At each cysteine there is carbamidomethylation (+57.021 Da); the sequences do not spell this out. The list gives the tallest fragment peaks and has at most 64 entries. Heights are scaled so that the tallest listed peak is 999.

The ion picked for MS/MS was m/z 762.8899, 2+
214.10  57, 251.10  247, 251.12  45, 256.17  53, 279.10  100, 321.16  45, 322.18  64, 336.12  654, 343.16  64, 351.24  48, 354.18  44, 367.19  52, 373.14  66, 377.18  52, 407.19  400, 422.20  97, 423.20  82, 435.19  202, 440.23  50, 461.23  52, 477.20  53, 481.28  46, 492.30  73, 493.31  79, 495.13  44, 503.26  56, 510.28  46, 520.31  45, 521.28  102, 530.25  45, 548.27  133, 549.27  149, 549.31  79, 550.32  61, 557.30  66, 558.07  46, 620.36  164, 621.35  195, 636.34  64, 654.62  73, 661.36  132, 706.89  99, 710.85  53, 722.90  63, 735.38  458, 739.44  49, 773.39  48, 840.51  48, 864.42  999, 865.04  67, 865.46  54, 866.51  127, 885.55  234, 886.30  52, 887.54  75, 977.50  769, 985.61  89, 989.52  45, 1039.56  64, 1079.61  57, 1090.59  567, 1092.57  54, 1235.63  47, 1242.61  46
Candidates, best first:
- DYGVLIEDAGVAFR, 0.99
Modified residues: none
Chemical formula: C69H105N17O22
Mass error: +2.1 ppm
Matched intensity: 60%
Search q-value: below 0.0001
Protein match: Peroxiredoxin tpx1 (tpx1, O74887)
Position in protein: 111-124
Observed mass: 1523.765 Da
Order not fixed by the main ion series: D1-Y2, V11-A12, F13-R14
Peak assignments: 251.10 a2; 279.10 b2; 322.18 y2; 336.12 b3; 407.19 a4; 435.19 b4; 492.30 y4; 548.27 b5; 549.31 y5; 620.36 y6; 661.36 b6; 735.38 y7; 864.42 y8; 977.50 y9; 1090.59 y10

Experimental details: Organism(s): Schizosaccharomyces pombe 927. The sample: material: mitochondria; extract: anti-cMyc immunoprecipitate. Peptides were generated by digestion with trypsin. Mass spectrometer: timsTOF Pro.